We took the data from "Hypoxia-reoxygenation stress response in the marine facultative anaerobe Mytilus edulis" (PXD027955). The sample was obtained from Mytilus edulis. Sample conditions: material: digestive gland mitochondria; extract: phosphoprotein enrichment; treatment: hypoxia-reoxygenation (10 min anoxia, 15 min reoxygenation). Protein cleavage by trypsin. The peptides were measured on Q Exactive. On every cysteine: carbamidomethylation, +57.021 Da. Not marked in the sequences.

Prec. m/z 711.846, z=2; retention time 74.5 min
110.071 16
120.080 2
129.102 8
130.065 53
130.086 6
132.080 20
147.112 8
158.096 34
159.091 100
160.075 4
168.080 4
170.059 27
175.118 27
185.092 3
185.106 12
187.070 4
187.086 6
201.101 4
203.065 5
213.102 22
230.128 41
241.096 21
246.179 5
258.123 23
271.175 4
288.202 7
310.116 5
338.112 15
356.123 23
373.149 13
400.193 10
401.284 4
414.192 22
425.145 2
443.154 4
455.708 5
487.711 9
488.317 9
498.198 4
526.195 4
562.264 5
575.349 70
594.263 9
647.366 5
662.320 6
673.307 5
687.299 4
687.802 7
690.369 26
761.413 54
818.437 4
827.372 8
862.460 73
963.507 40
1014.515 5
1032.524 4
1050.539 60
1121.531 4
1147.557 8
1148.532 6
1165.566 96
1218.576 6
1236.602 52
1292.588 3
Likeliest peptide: WADSTTADSSLIR (prob. 0.99)
Modified residues: none; Explained intensity: 63%; Backbone bonds with an ion: 12 of 12; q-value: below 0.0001; Observed mass: 1421.677 Da; Residues whose order the peaks leave open: none
Peak annotations: 159.091 = immonium W | 175.118 = y1 | 187.070 = AD internal | 203.065 = DS internal | 230.128 = a2 | 258.123 = b2 | 271.175 = y2-NH3 | 288.202 = y2 | 373.149 = b3 | 401.284 = y3 | 488.317 = y4 | 575.349 = y5 | 690.369 = y6 | 761.413 = y7 | 862.460 = y8 | 963.507 = y9 | 1032.524 = y10-H2O | 1050.539 = y10 | 1147.557 = y11-H2O | 1148.532 = y11-NH3 | 1165.566 = y11 | 1236.602 = y12